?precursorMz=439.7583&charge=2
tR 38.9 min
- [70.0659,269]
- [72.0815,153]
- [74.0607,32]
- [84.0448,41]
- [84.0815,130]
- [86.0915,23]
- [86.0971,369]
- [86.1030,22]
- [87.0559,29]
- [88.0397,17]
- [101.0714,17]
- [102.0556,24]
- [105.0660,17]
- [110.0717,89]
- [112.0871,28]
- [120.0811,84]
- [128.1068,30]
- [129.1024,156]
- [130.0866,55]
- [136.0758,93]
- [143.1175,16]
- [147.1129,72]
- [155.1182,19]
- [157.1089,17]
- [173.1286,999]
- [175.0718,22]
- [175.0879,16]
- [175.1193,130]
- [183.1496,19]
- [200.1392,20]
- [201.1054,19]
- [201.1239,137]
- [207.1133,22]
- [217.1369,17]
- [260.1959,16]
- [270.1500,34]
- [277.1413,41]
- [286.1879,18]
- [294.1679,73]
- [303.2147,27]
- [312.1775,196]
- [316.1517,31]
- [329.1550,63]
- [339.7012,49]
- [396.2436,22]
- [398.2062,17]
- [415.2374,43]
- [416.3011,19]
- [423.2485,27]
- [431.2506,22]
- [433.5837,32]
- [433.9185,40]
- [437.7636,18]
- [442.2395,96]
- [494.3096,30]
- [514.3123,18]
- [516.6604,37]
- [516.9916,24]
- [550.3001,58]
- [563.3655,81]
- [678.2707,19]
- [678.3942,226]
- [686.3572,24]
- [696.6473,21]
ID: SIDFLRK
Chance of being right: 0.99
Could also be: none found
Elemental formula: C40H67N11O11 | Monoisotopic mass: 877.5022 Da | Precursor mass error: -0.1 ppm | Organism: Mus musculus | Observed mass: 877.502 Da | Stretches of unproven order: none
Labelled peaks: 84.08 [imm(K-NH3)] | 86.10 [imm(L/I)] | 88.04 [imm(D)] | 112.09 [imm(R-NH3)] | 120.08 [imm(F)] | 129.10 [y1-H2O] | 130.09 [y1-NH3] | 147.11 [y1] | 173.13 [a2] | 201.12 [b2] | 286.19 [y2-NH3] | 303.21 [y2] | 316.15 [b3] | 339.70 [y5++] | 396.24 [y6++] | 416.30 [y3] | 431.25 [precursor-NH3++] | 563.37 [y4] | 678.39 [y5]

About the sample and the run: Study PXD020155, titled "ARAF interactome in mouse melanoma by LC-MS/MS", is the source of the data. Species of origin: Mus musculus. Conditions of this sample: strain: NRAS-mutated mouse melanoma cells; material: cultured melanoma cells; medium: HAM F-12 with 10% fetal bovine serum; extract: anti-ARAF immunoprecipitation, on-bead tryptic digest. The digesting enzyme was trypsin. MS/MS on Q Exactive HF-X, fragmentation by HCD.